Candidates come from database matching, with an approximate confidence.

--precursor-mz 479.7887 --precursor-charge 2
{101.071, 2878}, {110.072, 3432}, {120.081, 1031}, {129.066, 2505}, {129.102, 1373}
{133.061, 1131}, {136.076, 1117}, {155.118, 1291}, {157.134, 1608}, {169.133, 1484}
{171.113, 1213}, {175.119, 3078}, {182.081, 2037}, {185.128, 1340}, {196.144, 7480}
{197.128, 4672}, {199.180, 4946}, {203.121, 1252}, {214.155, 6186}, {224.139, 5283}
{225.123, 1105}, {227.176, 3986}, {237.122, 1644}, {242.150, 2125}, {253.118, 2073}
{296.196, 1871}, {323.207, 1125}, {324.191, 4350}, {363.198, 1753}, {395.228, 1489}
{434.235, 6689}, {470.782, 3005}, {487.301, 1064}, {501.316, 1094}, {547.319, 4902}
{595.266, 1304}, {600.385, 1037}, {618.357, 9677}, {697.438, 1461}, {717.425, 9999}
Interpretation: QLVALASTR, 0.99
PTMs: none; Calculated monoisotopic mass: 957.5607 Da; Error: +2.2 ppm; Bond coverage: 6 of 8; Protein match: Uncharacterized protein (CHLRE_11g468850v5, A0A2K3D882); Position in protein: 139-147; Protein's organism: Chlamydomonas reinhardtii; Precursor neutral mass: 957.563 Da; Residues the ladder does not order: Q1-L2, S7-T8
Annotation: a1 101.071 | int AL-CO 157.134 | int VA 171.113 | y1 175.119 | int AL 185.128 | a2 214.155 | b2-H2O 224.139 | b2-NH3 225.123 | b2 242.150 | b3-H2O 323.207 | b3-NH3 324.191 | y3 363.198 | b4-NH3 395.228 | y4 434.235 | precursor-H2O++ 470.782 | y5 547.319 | y6 618.357 | y7 717.425

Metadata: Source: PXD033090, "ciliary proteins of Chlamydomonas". The analysed material came from Chlamydomonas reinhardtii. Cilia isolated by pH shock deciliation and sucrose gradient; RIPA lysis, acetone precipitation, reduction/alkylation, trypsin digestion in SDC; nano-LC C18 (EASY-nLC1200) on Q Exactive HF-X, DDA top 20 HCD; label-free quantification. Sample conditions: strain: 21gr (CC-1690, mt+); genotype: wild type; material: cilia. Protein digestion was performed with trypsin. Fragmentation | HCD.